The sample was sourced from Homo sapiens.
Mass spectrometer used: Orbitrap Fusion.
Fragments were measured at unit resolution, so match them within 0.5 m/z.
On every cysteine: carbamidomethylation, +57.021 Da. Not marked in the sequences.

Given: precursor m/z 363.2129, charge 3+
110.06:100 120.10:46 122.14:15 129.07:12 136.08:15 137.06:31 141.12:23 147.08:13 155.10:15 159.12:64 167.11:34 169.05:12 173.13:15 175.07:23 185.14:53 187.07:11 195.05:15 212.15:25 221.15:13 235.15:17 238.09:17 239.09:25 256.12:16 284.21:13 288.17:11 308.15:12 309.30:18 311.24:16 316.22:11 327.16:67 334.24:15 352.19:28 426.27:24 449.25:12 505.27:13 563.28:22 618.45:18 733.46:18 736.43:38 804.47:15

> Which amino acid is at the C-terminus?
Arginine, i.e. R.

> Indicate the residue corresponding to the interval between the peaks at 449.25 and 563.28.
The gap comes to 114.03. The residue that fits is asparagine (N), residue mass 114.04.

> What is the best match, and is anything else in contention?
LTHPNVVAAR[Label:13C(6)15N(4)]
Match probability: 0.99

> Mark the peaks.
y1+ 185.14 | y2+ 256.12 | y3+ 327.16 | y4+ 426.27 | y7+ 736.43 | b3+ 352.19 | b4+ 449.25 | b5+ 563.28 | y1-H2O+ 167.11 | y2-NH3+ 239.09 | b3-H2O+ 334.24 | a2+ 187.07 | imm. H 110.06